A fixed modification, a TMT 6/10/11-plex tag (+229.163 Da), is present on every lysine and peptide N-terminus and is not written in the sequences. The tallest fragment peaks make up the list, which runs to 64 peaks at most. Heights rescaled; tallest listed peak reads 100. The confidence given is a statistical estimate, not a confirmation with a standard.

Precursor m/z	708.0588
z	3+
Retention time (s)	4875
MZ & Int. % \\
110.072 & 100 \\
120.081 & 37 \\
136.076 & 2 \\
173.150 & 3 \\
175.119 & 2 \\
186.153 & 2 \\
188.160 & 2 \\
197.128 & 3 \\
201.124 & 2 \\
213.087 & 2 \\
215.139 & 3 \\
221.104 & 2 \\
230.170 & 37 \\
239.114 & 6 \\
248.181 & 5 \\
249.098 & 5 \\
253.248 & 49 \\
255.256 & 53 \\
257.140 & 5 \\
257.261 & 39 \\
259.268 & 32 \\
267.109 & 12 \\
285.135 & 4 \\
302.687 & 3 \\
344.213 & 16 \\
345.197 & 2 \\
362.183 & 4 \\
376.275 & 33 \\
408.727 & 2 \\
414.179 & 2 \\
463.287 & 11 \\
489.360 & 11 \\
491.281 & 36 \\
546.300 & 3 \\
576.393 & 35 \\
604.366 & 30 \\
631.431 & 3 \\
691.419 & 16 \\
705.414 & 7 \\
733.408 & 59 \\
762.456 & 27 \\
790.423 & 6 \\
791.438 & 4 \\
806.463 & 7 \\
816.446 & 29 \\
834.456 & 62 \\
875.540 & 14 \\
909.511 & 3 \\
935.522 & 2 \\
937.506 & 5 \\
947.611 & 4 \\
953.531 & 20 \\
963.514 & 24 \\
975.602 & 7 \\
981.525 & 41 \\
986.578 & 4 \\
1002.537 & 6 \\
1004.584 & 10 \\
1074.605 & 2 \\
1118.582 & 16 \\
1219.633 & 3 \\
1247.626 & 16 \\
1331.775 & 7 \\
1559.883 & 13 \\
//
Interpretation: NFIETFHEIADSLK, probability 99%
PTMs: only the fixed ones
Mass error: +1.6 ppm
Share of listed intensity explained: 73%
From protein: Ran-binding protein 1 c (KIW84_012648, A0A9D5BI24)
Location: 145-158
Species: Pisum sativum
Precursor neutral mass: 2121.155 Da
Labelled peaks: 376.275 is y1, 489.360 is y2, 576.393 is y3, 691.419 is y4, 762.456 is y5, 875.540 is y6, 1004.584 is y7, 816.446 is y12++, 344.213 is b1, 491.281 is b2, 604.366 is b3, 733.408 is b4, 834.456 is b5, 981.525 is b6, 1118.582 is b7, 1247.626 is b8, 986.578 is y7-H2O, 963.514 is b6-H2O, 463.287 is a2, 705.414 is a4, 806.463 is a5, 953.531 is a6, 1219.633 is a8, 201.124 is internal SL, 239.114 is internal HE-CO, 249.098 is internal HE-H2O, 257.140 is internal FH-CO, 267.109 is internal HE, 285.135 is internal FH, 414.179 is internal FHE, 110.072 is imm. H, 120.081 is imm. F, 230.170 is cleaved tag

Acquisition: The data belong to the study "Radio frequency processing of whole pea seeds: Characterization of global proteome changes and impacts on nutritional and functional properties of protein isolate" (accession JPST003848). Species of origin: Lathyrus oleraceus subsp. oleraceus. Recorded for this sample: material: seed protein isolate. The enzyme used for digestion was trypsin. Instrument = Q Exactive.